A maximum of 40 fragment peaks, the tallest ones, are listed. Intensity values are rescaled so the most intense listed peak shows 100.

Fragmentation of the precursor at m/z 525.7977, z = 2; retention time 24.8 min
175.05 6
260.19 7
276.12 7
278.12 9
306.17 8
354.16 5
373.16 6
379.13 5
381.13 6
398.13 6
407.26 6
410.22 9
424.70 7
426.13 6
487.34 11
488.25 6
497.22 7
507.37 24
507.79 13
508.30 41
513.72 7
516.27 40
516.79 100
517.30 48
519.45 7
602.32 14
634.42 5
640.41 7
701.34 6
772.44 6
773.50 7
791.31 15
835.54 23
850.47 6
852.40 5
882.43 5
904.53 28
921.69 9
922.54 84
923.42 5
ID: KSGTGNVFIK - 99%
PTMs: none | Chemical formula: C47H79N13O14 | Precursor error: -5.8 ppm | Order not shown by the fragments: G3-V7
What each peak is:
y2	260.19
y3	407.26
parent-H2O^2+	516.79
b8-H2O	773.50
b8	791.31
y8	835.54
b9	904.53
y9	922.54
y9 isotope	923.42

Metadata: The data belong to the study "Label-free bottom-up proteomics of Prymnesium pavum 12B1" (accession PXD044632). Source species: Prymnesium parvum. Sample conditions: strain: 12B1; material: lyophilized cell pellet; extract: tryptic peptides (urea/SDS lysate). Cleavage enzyme: trypsin. Acquisition: CID on Orbitrap Fusion. The fragment scans are low resolution (about ±0.5 m/z).